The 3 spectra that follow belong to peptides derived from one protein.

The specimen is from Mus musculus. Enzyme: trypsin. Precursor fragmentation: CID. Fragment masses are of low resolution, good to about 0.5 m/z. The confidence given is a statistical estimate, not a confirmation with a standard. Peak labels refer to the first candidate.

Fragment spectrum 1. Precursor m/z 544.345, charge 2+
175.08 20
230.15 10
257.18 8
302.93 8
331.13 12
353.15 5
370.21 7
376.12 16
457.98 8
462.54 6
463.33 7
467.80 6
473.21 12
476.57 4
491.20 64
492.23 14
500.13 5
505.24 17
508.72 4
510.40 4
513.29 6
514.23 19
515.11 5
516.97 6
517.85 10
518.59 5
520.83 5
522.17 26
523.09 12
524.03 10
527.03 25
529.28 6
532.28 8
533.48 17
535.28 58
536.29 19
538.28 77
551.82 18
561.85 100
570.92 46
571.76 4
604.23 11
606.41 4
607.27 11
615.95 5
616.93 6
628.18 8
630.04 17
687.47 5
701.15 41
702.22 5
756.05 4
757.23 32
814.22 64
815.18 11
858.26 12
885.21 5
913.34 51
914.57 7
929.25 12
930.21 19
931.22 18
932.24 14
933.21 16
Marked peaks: 457.98 y4, 757.23 y6, 331.13 b1, 516.97 b2, 630.04 b3, 701.15 b4, 814.22 b5, 913.34 b6, 302.93 a1, 535.28 precursor-H2O^2, 702.22 b4 iso1, 815.18 b5 iso1
Candidate sequences: {"(tmt)-TWLALVR": "98%"}

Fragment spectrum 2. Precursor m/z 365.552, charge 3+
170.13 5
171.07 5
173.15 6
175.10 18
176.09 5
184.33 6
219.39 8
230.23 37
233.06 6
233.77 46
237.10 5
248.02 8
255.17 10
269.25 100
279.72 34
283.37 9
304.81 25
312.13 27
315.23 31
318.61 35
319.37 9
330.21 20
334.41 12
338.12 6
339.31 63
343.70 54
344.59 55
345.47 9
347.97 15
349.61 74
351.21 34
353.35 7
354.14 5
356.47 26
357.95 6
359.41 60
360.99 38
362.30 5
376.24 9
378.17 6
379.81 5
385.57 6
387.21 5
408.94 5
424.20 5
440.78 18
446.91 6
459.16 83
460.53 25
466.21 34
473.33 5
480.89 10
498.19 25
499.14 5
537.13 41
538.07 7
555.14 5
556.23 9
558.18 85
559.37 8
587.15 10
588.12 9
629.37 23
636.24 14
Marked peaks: 175.10 y1, 312.13 y2, 459.16 y3, 230.23 y3^2, 558.18 y4, 279.72 y4^2, 629.37 y5, 315.23 y5^2, 466.21 b2, 233.77 b2^2, 537.13 b3, 269.25 b3^2, 636.24 b4, 318.61 b4^2, 339.31 a1, 538.07 b3 iso1, 559.37 y4 iso1
Candidate sequences: {"(tmt)-HVAVFHR": "99%"}

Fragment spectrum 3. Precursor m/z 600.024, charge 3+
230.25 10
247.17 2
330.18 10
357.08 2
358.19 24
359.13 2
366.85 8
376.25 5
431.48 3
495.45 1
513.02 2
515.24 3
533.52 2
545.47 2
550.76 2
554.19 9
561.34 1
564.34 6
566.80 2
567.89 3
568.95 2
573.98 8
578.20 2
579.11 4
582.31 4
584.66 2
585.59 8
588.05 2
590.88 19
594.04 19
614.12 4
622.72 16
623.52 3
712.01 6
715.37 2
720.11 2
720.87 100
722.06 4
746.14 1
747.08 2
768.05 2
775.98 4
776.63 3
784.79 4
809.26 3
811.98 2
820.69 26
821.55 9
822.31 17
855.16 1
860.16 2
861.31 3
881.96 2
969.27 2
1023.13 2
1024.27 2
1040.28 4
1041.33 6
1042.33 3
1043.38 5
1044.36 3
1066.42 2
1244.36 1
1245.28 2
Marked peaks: 376.25 y1, 366.85 y4^2, 861.31 y5, 431.48 y5^2, 622.72 y9^2, 720.87 y11^2, 358.19 b1, 554.19 b3, 809.26 b6, 1066.42 b8, 515.24 y2-NH3, 715.37 y4-NH3, 330.18 a1, 594.04 precursor-H2O^3
Candidate sequences: {"(tmt)-QPVPSAQETVRK(tmt)": "99%"}

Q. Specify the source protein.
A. Palmitoyl thioesterase CPT1C (Cpt1c, Q8BGD5).

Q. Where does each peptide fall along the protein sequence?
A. TWLALVR (149-155), QPVPSAQETVRK (174-185), HVAVFHR (331-337).

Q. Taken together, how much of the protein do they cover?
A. They account for 26 of the protein's 798 residues (3%).